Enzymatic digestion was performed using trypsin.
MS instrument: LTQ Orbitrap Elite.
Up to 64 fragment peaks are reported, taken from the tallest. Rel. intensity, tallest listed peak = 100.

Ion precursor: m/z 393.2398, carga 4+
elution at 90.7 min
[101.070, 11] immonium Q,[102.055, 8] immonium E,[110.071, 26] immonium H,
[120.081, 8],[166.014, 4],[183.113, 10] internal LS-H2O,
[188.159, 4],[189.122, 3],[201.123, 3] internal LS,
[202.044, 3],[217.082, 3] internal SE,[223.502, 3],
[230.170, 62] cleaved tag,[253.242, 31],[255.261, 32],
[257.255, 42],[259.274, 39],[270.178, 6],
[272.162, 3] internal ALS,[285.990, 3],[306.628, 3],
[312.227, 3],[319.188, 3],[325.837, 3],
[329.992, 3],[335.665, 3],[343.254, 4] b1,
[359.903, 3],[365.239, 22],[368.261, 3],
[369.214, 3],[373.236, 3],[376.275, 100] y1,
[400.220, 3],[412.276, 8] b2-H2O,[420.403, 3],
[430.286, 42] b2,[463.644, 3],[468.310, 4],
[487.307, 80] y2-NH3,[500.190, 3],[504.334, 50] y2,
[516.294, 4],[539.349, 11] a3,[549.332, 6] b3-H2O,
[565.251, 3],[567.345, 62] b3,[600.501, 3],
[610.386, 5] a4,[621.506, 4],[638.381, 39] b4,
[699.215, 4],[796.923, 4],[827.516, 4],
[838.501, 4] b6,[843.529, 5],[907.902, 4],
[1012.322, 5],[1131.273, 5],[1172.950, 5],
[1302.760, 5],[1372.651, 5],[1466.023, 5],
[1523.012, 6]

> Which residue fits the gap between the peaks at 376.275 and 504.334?
A residue mass of 128.059, that of glutamine (Q), matches the observed gap of 128.059.

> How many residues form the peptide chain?
10 residues in total.

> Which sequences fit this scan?
[TMT6plex]-LSHALSEVQK[TMT6plex] - 99%

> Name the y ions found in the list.
y1 and y2.

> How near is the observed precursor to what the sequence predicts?
The computed m/z is 393.2396; the error is therefore +0.6 ppm.

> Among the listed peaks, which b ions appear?
b1, b2, b3, b4 and b6.